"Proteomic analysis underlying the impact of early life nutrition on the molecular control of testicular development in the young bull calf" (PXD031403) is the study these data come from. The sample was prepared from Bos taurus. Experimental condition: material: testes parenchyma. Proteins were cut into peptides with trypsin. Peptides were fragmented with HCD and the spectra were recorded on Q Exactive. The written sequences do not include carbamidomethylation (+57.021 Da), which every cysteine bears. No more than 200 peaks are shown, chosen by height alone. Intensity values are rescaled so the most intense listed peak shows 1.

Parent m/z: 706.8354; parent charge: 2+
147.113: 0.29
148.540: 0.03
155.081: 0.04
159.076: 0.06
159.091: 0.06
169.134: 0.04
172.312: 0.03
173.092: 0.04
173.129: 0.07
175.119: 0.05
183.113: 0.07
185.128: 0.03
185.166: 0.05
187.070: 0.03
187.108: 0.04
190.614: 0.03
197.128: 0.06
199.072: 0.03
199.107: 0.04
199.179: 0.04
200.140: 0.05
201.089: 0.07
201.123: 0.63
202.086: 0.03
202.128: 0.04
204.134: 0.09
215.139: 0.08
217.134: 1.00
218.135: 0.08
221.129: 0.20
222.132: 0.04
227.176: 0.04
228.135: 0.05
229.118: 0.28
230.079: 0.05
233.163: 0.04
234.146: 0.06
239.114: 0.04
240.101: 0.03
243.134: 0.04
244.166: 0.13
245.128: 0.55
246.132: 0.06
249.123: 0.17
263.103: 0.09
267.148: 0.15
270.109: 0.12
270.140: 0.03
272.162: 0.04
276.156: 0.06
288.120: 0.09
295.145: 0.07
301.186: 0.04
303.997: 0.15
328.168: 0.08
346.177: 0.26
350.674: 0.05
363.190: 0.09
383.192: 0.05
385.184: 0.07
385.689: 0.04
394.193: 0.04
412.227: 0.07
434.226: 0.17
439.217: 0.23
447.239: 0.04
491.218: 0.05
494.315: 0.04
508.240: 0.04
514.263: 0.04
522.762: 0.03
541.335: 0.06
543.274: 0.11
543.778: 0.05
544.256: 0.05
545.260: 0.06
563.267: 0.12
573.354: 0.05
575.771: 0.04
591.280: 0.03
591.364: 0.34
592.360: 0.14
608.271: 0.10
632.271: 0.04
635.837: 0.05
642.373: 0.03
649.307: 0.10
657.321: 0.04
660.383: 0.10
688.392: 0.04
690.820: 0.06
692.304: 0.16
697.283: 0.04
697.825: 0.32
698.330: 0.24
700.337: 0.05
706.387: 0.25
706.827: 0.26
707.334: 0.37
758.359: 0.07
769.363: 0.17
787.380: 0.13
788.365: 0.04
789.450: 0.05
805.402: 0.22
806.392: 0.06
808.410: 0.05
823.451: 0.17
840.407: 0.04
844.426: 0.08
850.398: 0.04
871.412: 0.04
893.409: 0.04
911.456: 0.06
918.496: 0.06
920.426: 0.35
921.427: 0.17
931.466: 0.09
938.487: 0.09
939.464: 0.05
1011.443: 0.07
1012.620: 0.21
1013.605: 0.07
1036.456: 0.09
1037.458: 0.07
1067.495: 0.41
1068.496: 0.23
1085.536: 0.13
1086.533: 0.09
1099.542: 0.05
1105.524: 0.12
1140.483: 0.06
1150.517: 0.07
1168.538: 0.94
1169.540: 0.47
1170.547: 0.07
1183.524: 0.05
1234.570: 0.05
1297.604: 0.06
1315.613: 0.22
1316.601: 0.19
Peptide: PFTFDLEEASEK
Reliability: near certain, 99%
Modifications: none
Calculated mass: 1411.6507 Da
Mass error: +3.9 ppm
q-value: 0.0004
Protein's organism: Bos taurus
Observed mass: 1411.656 Da
Identified fragments:
m/z 147.11: y(1)
m/z 159.08: internal AS
m/z 173.09: internal EA-28
m/z 201.09: internal EA
m/z 201.12: internal DL-28
m/z 202.13: internal DL-28 isotope
m/z 215.14: internal LE-28
m/z 217.13: a(2)
m/z 218.14: a(2) isotope
m/z 221.13: internal FT-28
m/z 222.13: internal FT-28 isotope
m/z 229.12: internal DL
m/z 243.13: internal LE
m/z 245.13: b(2)
m/z 246.13: b(2) isotope
m/z 249.12: internal FT
m/z 263.10: internal FD
m/z 270.11: internal EAS-18
m/z 276.16: y(2)
m/z 288.12: internal EAS
m/z 328.17: b(3)-18
m/z 346.18: b(3)
m/z 363.19: y(3)
m/z 394.19: y(7)-18(2+)
m/z 434.23: y(4)
m/z 545.26: y(5)-18
m/z 563.27: y(5)
m/z 575.77: y(10)-18(2+)
m/z 608.27: b(5)
m/z 649.31: y(11)-18(2+)
m/z 692.30: y(6)
m/z 697.83: parent-18(2+)
m/z 698.33: parent-18(2+) isotope
m/z 787.38: y(7)-18
m/z 788.37: y(7)-17
m/z 805.40: y(7)
m/z 850.40: b(7)
m/z 920.43: y(8)
m/z 921.43: y(8) isotope
m/z 1067.50: y(9)
m/z 1068.50: y(9) isotope
m/z 1150.52: y(10)-18
m/z 1168.54: y(10)
m/z 1169.54: y(10) isotope
m/z 1170.55: y(10) 2nd isotope
m/z 1297.60: y(11)-18
m/z 1315.61: y(11)